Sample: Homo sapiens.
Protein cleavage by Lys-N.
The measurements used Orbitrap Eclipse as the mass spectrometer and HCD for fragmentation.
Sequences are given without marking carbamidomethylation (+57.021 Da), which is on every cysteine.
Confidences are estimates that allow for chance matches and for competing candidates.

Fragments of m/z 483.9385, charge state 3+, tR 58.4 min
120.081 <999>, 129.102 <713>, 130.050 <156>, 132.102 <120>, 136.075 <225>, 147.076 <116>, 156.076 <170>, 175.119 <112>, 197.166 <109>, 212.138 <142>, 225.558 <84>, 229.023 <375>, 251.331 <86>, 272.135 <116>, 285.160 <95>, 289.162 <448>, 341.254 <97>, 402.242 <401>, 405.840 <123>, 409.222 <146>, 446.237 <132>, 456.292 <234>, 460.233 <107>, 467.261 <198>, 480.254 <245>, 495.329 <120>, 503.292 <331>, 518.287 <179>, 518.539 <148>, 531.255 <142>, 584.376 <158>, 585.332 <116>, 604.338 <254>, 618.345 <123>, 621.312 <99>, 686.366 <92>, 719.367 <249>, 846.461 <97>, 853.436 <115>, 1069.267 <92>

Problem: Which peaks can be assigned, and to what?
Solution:
* 175.119 = y1 +R
* 289.162 = y3 +GG
* 402.242 = y4 +L
* 503.292 = y5 +T
* 604.338 = y6 +T
* 719.367 = y7 +D
* 341.254 = b3 +KVL
* 584.376 = b6 +ATA
* 272.135 = y3-NH3
* 460.233 = y9-H2O++
* 495.329 = b5-H2O
* 120.081 = imm. F

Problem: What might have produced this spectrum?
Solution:
1. KVLATAFDTTLGGR, confident, 99%

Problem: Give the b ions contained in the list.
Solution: b3 and b6.